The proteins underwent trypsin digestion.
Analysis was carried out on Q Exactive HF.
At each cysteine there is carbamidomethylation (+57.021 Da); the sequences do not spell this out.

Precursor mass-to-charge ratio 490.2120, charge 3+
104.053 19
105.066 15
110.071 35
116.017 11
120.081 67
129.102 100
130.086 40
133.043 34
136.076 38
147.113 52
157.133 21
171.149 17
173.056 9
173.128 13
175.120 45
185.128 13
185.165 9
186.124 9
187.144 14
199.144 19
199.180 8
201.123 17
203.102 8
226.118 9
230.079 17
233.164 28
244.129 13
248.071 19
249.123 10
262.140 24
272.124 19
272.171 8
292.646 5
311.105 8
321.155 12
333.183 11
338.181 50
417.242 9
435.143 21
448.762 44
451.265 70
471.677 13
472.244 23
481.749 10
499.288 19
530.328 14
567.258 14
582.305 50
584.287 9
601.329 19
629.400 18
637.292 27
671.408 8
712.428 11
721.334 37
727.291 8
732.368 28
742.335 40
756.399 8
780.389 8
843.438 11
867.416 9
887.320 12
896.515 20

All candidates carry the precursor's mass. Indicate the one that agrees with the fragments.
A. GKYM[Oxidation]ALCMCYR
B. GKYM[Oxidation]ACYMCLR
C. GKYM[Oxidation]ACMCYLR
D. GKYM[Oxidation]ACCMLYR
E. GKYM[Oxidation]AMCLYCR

GKYM[Oxidation]ACCMLYR, listed as D. Count the b and y ions that match: 4 for A, 5 for B, 6 for C, 9 for D and 3 for E.

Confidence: 99%
Explained peaks: 175.120 is y1, 338.181 is y2, 451.265 is y3, 582.305 is y4, 742.335 is y5, 186.124 is b2, 567.258 is b5, 727.291 is b6, 887.320 is b7, 321.155 is y2-NH3, 104.053 is imm M, 133.043 is imm C(cam), 136.076 is imm Y